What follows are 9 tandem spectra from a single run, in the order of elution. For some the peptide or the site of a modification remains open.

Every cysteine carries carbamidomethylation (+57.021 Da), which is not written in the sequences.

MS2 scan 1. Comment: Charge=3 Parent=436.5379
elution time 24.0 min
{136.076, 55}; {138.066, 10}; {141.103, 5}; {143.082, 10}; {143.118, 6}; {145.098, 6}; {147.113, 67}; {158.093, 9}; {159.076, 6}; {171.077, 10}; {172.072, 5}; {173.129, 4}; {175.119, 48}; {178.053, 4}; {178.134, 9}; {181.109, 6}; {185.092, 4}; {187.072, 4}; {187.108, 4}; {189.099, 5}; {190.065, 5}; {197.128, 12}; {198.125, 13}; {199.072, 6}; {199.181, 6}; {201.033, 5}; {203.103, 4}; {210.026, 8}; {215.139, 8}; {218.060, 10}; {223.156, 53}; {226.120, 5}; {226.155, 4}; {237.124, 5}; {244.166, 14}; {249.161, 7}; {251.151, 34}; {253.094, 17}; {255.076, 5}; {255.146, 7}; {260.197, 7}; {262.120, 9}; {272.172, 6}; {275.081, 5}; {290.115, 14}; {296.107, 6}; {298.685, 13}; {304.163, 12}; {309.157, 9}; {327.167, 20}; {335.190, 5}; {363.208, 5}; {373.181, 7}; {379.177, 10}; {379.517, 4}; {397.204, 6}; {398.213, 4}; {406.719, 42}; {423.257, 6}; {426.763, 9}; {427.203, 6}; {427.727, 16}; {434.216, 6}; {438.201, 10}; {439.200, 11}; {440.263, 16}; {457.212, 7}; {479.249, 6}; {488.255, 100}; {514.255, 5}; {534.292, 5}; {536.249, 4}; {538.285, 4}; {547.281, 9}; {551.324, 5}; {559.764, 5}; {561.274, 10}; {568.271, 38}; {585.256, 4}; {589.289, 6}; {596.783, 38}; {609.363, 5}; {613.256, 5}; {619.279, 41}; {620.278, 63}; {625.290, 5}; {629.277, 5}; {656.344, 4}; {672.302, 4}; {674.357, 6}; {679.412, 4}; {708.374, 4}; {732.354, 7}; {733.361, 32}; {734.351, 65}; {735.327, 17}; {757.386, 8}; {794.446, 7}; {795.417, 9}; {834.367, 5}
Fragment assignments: 175.119 [y1], 272.172 [y2], 440.263 [y4], 298.685 [y5^2+], 363.208 [y6^2+], 406.719 [y7^2+], 488.255 [y8^2+], 568.271 [y9^2+], 596.783 [y10^2+], 625.290 [y11^2+], 172.072 [b3], 158.093 [y1-NH3], 255.146 [y2-NH3], 708.374 [y6-NH3], 795.417 [y7-NH3], 398.213 [y7-NH3^2+], 479.249 [y8-H2O^2+], 275.081 [internal GGC], 373.181 [internal SER], 536.249 [internal YSER], 136.076 [imm. Y]
Potential peptides:
* GGGCYSERPAPR as its M+1 isotope (99%)

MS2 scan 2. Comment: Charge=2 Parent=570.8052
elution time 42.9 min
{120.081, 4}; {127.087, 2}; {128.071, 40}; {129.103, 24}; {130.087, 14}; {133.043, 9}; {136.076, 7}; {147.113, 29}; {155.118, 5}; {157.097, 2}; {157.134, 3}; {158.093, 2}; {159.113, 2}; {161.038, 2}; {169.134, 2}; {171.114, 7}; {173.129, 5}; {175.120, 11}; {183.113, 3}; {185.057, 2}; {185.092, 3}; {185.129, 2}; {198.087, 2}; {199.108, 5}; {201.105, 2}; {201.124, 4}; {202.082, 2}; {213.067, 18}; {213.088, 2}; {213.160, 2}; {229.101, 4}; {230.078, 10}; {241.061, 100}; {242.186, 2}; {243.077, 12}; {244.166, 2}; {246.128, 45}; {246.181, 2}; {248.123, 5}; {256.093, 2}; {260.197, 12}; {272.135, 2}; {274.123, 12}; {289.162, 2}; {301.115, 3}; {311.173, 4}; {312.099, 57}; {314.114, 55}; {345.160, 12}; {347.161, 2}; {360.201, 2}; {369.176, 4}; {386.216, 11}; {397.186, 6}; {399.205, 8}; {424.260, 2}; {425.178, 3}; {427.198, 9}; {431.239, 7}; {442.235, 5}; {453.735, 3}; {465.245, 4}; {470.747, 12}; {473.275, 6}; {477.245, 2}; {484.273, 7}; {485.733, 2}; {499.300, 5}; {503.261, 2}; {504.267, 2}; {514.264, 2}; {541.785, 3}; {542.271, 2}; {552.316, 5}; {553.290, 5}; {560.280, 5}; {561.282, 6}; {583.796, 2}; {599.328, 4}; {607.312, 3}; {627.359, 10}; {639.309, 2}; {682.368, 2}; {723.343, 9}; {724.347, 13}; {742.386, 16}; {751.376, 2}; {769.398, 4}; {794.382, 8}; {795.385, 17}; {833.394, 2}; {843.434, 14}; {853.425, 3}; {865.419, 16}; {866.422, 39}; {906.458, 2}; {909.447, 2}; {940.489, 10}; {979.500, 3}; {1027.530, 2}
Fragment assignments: 175.120 [y1], 289.162 [y2], 386.216 [y3], 499.300 [y4], 627.359 [y5], 742.386 [y6], 843.434 [y7], 940.489 [y8], 470.747 [y8^2+], 514.264 [y9^2+], 201.124 [b2], 158.093 [y1-NH3], 272.135 [y2-NH3], 183.113 [b2-H2O], 173.129 [a2]
Potential peptides:
* ISPTN(+0.98)QIPNR (90%)

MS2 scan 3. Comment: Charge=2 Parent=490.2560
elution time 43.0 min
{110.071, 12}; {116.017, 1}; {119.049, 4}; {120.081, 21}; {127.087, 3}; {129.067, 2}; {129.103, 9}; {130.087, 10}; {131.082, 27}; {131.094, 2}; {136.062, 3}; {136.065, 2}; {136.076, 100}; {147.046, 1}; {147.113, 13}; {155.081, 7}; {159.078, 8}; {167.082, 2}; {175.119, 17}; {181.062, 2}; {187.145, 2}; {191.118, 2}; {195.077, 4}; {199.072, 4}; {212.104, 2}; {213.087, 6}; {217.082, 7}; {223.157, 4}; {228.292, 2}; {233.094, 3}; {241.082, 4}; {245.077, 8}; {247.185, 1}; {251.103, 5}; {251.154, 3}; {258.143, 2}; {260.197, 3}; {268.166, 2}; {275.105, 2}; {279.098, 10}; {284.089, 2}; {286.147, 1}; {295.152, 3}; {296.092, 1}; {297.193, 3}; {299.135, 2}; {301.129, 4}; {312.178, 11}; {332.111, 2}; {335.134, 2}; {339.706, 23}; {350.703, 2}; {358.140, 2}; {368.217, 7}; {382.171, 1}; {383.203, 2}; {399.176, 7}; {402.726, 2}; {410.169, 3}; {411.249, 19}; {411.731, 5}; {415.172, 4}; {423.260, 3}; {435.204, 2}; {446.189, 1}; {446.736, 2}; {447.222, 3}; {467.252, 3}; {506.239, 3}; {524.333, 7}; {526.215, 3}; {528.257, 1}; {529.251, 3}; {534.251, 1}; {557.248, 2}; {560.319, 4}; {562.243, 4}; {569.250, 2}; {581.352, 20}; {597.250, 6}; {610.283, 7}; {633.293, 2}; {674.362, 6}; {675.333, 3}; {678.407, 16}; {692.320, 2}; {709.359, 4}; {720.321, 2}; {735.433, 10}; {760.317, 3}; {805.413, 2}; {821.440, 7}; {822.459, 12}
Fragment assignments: 147.113 [y1], 260.197 [y2], 423.260 [y3], 560.319 [y4], 674.362 [y5], 821.440 [y6], 446.736 [y7^2+], 159.078 [b2], 557.248 [b5], 720.321 [b6], 129.103 [y1-H2O], 130.087 [y1-NH3], 131.082 [a2], 529.251 [a5], 692.320 [a6], 399.176 [internal FNH], 415.172 [internal NHY], 528.257 [internal NHYL], 562.243 [internal FNHY], 110.071 [imm. H], 120.081 [imm. F], 136.076 [imm. Y]
Potential peptides:
* SAFNHYLK (95%)

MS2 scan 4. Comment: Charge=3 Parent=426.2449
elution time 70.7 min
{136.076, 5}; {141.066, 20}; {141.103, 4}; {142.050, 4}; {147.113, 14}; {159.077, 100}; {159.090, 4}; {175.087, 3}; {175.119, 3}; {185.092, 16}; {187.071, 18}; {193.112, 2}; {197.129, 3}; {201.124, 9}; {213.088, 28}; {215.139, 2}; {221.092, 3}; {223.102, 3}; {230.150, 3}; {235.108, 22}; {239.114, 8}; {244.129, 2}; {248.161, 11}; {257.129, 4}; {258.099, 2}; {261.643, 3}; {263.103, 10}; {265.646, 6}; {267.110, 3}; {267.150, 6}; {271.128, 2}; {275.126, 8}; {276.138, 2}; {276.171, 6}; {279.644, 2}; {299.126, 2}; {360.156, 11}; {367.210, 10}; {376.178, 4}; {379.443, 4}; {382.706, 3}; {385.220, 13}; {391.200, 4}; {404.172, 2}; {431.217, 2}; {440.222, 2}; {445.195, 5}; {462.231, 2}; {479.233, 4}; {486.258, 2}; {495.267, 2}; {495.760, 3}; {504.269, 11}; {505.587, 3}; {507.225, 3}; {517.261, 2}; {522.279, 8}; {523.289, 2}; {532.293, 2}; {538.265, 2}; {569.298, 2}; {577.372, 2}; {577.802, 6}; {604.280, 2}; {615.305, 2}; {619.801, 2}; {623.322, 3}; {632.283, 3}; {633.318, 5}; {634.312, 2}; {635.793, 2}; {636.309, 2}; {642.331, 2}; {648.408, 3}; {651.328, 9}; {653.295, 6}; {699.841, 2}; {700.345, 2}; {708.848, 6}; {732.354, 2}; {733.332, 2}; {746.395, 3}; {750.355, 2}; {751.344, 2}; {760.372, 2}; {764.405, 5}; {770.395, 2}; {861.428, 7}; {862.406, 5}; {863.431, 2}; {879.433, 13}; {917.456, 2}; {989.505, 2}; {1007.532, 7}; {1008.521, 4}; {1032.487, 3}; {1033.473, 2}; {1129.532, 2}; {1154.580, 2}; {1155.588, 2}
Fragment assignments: nothing assigned
Potential peptides: no confident match

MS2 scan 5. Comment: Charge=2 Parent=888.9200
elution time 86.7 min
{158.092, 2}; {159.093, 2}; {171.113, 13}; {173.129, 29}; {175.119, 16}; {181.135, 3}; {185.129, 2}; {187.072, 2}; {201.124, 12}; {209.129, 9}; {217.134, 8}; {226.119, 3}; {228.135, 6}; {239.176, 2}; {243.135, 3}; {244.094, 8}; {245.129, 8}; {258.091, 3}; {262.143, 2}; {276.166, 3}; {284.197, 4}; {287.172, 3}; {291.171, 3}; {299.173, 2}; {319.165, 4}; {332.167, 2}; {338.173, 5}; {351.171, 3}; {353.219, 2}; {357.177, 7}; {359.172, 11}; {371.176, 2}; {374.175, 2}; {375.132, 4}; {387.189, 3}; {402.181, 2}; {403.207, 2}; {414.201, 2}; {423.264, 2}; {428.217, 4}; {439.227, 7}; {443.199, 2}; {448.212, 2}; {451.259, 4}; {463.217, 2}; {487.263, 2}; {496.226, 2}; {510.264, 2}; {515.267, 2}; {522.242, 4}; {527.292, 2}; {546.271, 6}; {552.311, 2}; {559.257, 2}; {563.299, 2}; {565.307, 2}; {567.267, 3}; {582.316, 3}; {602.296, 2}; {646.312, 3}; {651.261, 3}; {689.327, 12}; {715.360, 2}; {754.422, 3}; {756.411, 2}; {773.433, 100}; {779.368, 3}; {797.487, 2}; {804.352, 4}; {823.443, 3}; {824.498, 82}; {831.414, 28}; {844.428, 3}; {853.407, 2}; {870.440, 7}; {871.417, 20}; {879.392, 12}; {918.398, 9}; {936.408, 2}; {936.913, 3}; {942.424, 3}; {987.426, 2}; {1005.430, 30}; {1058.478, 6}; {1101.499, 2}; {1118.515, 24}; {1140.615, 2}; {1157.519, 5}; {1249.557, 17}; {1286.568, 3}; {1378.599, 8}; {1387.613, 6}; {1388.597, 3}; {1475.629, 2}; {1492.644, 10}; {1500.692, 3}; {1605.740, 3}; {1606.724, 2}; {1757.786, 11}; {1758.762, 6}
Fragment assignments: 175.119 [y1], 276.166 [y2], 439.227 [y3], 602.296 [y4], 689.327 [y5], 804.352 [y6], 918.398 [y7], 1005.430 [y8], 1118.515 [y9], 1249.557 [y10], 1378.599 [y11], 1492.644 [y12], 1605.740 [y13], 171.113 [b2], 284.197 [b3], 158.092 [y1-NH3], 987.426 [y8-H2O], 1157.519 [b11-NH3], 299.173 [internal ALN], 332.167 [internal MLS], 357.177 [internal LNE], 374.175 [internal EML], 375.132 [internal NEM], 428.217 [internal ALNE]
Potential peptides:
* VALNEMLSNDSYYTR as its M+1 isotope (99%)

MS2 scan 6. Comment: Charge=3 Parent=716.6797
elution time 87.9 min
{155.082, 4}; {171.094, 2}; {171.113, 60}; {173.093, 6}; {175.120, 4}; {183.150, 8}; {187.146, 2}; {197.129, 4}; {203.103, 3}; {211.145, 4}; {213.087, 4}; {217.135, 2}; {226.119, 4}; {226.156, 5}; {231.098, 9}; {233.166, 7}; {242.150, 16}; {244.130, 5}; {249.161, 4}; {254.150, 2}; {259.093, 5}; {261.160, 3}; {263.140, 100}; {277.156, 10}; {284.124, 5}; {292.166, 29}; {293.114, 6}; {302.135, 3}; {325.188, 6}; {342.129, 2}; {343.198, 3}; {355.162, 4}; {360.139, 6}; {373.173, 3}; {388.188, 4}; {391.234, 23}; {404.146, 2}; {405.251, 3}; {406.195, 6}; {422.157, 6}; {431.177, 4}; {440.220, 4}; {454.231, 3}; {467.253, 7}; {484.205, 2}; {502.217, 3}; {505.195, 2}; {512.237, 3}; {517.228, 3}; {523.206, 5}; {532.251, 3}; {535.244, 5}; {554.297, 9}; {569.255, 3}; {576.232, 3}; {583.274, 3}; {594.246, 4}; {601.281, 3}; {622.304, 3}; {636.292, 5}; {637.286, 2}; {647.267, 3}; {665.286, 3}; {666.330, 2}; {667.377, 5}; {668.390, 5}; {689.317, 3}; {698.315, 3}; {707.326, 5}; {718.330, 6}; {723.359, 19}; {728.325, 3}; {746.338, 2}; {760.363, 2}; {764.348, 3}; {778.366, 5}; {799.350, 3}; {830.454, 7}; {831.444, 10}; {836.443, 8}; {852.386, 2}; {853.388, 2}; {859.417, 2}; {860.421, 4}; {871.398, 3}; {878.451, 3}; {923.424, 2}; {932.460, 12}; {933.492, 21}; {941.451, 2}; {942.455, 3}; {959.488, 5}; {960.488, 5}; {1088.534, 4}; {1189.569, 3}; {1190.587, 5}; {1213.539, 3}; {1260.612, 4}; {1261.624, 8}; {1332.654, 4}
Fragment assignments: 175.120 [y1], 666.330 [y5], 723.359 [y6], 836.443 [y7], 933.492 [y8], 467.253 [y8^2+], 1213.539 [b12], 760.363 [b16-H2O^2+]
Potential peptides:
* GDNAKPLGEDSEPLGGFTWR as its M+2 isotope (75%)
* anything else (25%)

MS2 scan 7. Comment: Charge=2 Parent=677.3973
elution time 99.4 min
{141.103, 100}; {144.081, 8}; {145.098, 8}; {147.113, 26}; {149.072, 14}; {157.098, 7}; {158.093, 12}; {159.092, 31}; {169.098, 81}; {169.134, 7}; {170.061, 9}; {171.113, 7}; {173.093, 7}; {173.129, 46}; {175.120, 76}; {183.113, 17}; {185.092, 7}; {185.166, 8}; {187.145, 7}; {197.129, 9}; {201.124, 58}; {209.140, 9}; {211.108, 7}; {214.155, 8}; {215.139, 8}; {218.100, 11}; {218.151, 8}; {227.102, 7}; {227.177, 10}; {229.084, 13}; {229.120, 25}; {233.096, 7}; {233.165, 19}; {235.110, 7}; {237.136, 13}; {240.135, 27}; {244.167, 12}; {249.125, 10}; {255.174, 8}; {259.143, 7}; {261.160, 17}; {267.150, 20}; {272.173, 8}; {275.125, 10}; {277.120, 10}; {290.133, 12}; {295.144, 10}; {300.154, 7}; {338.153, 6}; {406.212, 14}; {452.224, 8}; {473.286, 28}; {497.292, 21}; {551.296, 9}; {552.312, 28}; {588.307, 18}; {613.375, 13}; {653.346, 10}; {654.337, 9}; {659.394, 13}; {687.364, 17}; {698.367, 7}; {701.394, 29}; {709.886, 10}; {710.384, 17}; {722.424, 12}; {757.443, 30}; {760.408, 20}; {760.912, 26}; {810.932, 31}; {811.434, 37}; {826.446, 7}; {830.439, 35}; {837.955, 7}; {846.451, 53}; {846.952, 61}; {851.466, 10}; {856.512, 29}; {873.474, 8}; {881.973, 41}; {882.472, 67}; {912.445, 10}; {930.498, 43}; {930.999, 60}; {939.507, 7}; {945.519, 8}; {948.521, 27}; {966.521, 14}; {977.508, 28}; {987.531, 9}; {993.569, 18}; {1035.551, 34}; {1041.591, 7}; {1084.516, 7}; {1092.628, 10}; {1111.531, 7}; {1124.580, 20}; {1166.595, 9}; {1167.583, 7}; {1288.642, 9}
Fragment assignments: 175.120 [y1], 272.173 [y2], 757.443 [y6], 856.512 [y7], 993.569 [y8], 1092.628 [y9], 261.160 [b2], 497.292 [b4], 158.093 [y1-NH3], 233.165 [a2]
Potential peptides:
* FLVHVMQLLPR as its M+1 isotope (75%)
* anything else (25%)

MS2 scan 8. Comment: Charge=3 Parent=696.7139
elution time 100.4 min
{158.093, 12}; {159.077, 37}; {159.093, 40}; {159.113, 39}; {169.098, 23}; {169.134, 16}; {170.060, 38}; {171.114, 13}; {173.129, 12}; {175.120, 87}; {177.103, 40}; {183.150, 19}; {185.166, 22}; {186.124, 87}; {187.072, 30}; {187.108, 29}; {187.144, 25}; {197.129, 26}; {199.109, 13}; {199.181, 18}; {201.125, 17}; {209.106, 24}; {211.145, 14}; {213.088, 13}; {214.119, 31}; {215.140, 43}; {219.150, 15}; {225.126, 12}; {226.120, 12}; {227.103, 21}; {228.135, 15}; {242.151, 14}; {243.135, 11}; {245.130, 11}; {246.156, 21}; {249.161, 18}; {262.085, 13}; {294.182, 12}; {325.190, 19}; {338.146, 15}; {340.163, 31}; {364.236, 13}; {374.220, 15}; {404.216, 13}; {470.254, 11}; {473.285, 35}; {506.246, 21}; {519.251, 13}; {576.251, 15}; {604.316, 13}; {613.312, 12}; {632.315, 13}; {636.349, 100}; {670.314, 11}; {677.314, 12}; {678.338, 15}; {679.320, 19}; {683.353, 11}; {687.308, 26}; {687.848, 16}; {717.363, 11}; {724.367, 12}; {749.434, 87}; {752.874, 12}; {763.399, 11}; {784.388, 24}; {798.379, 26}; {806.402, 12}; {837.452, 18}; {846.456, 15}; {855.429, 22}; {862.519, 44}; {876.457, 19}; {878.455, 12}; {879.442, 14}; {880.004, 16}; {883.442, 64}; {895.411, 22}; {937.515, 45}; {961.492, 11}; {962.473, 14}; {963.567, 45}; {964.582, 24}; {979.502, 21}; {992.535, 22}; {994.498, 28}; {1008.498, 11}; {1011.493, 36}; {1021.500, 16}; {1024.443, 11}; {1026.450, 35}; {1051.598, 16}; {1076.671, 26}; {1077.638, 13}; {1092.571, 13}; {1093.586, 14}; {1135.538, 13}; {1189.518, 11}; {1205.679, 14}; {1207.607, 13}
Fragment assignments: 175.120 [y1], 246.156 [y2], 374.220 [y3], 473.285 [y4], 636.349 [y5], 749.434 [y6], 862.519 [y7], 963.567 [y8], 880.004 [y15^2+], 937.515 [y16^2+], 214.119 [b2], 687.308 [b6], 1011.493 [b9], 506.246 [b9^2+], 613.312 [b11^2+], 158.093 [y1-NH3], 1207.607 [b11-H2O], 604.316 [b11-H2O^2+], 186.124 [a2], 325.190 [internal PVQ]
Potential peptides:
* NVDSRDPVQLTLLYVQAR as its M+1 isotope (99%)

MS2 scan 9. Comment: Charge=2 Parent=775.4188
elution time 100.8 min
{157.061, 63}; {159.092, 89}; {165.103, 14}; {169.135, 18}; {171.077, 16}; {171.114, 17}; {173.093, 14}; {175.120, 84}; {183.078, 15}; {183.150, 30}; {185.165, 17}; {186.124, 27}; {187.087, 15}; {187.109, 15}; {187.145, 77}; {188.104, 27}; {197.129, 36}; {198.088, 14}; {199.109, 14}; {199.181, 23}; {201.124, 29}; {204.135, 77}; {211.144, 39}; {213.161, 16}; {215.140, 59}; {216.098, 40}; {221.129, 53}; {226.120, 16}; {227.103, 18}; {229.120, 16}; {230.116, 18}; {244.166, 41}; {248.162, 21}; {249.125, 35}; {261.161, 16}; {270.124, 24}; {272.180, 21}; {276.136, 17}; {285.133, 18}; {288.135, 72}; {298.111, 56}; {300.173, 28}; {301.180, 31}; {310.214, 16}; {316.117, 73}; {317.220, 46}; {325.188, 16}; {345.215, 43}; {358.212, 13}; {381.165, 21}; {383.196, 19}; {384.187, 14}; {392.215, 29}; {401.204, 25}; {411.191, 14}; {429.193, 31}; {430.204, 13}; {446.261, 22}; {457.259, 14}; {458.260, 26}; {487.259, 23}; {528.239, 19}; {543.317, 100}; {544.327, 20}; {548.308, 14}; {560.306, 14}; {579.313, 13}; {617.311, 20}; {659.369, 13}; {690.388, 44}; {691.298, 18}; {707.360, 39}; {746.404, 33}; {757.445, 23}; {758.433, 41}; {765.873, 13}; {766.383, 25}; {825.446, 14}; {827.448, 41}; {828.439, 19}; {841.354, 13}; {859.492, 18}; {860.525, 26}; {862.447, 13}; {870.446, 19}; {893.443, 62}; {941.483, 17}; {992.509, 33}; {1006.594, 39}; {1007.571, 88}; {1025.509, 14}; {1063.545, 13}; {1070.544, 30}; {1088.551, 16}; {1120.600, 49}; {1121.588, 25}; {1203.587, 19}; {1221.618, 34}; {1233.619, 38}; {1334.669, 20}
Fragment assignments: 248.162 [y2], 392.215 [y4], 707.360 [y7], 893.443 [y8], 992.509 [y9], 1063.545 [y10], 1221.618 [y12], 215.140 [b2], 197.129 [b2-H2O], 310.214 [b3-H2O], 187.145 [a2], 159.092 [imm. W]
Potential peptides:
* LTLTGAVWSLDGSTK as its M+1 isotope (95%)

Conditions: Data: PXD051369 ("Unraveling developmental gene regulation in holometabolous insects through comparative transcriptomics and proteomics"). The sample analysed here came from Bombyx mori. Conditions of this sample: material: whole animal; time: pupa, day 3 post-pupation; stage: pupa. Digested with trypsin. The peptide ions were fragmented by HCD; the mass spectrometer was Orbitrap Exploris 480.